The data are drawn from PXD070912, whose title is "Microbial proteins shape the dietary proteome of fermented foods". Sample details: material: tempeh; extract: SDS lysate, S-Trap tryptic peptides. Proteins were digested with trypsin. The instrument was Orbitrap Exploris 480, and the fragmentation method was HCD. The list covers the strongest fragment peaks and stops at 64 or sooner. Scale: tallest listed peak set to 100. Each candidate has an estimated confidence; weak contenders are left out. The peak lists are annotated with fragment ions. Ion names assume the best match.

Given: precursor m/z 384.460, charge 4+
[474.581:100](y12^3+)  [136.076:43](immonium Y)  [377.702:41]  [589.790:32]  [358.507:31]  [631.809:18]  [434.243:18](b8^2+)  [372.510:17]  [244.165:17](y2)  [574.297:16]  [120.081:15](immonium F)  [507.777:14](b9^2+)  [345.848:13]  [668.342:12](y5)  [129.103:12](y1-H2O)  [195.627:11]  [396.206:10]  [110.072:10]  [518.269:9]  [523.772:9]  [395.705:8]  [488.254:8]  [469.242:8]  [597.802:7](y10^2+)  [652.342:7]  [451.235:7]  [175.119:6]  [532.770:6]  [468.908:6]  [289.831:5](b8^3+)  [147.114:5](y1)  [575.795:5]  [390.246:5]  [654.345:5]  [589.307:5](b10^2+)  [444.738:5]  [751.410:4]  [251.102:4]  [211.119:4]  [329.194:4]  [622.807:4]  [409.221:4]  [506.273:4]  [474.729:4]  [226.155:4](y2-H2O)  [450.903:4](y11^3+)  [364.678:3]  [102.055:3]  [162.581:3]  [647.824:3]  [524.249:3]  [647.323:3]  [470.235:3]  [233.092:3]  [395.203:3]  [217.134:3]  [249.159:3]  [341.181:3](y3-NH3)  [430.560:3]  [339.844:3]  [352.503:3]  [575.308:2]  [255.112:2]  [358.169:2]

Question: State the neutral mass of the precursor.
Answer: 1533.811 Da = 4 × (m/z − 1.00728).

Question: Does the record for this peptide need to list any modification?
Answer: No, nothing to report.

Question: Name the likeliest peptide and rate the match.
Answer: IARPSRADFYNPK (99%)